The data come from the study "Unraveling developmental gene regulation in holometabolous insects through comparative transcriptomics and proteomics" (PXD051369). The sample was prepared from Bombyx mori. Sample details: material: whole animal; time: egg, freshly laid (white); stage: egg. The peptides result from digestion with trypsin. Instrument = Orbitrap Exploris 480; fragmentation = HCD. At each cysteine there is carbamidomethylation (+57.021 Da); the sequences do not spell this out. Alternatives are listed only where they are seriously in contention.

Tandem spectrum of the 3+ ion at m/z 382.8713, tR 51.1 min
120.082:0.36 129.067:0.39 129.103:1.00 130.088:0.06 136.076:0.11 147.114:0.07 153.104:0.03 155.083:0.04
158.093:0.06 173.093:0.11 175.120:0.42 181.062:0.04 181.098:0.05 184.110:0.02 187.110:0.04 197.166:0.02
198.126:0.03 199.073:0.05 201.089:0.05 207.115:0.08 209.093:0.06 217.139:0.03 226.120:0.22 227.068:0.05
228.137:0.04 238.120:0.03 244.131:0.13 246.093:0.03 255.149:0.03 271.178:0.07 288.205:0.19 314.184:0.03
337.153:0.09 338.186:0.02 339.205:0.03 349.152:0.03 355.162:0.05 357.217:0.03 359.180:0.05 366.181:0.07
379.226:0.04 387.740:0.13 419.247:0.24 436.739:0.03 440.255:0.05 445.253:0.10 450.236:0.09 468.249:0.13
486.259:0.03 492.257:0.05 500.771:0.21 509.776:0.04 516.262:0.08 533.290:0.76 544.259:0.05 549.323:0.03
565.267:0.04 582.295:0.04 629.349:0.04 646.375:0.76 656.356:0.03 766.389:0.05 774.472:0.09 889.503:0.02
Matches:
1. GAEDKLNMIR 0.99
Elemental formula: C47H83N15O16S | Calculated mass: 1145.5863 Da | Precursor mass error: +5.0 ppm | Intensity explained: 56% | Bond coverage: 8 of 9 | Taxon: Bombyx mori
Fragment ions:
y_1 175.120
y_2 288.205
y_3 419.247
y_4 533.290
y_5 646.375
y_6 774.472
y_6++ 387.740
y_7 889.503
y_7++ 445.253
y_8++ 509.776
b_2 129.067
y_1-NH3 158.093
y_2-NH3 271.178
y_4-NH3 516.262
y_5-NH3 629.349
y_6-NH3++ 379.226
y_7-NH3++ 436.739
y_8-H2O++ 500.771
internal-AE-CO 173.093
internal-AE 201.089
internal-LN 228.137
internal-DK 244.131
internal-NM 246.093
internal-DKL 357.217
internal-LNM 359.180
internal-EDKL 486.259